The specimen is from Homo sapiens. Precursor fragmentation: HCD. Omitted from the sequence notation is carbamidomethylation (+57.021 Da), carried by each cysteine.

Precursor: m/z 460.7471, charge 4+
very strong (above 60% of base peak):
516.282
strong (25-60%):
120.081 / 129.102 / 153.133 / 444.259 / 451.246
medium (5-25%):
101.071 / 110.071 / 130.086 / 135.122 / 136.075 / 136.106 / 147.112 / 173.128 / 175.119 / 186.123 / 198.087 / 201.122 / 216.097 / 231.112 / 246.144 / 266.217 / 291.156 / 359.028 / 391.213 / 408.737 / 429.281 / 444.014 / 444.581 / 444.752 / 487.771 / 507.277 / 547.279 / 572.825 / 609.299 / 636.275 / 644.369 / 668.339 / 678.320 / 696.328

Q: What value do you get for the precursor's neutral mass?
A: Using (m/z − 1.00728) × 4, the mass is 1838.959 Da.

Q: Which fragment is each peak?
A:
  136.08 immonium Y
  173.13 internal SL-CO
  175.12 y1
  198.09 internal GSA-H2O
  201.12 internal SL
  216.10 internal GSA
  408.74 y7^2
  444.26 y8^2
  487.77 y9^2
  507.28 y10-H2O^2
  516.28 y10^2
  547.28 y5
  572.83 y11^2
  609.30 b5
  668.34 a6
  678.32 b6-H2O
  696.33 b6

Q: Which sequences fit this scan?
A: STRTYSLGSALRPSTSR
How sure: confident, 99%

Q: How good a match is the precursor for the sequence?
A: Calc. m/z 460.7472, error -0.3 ppm.

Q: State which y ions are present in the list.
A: y1, y5, y7, y8, y9, y10 and y11.

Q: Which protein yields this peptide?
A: Vimentin (VIM, P08670), residues 34 to 50.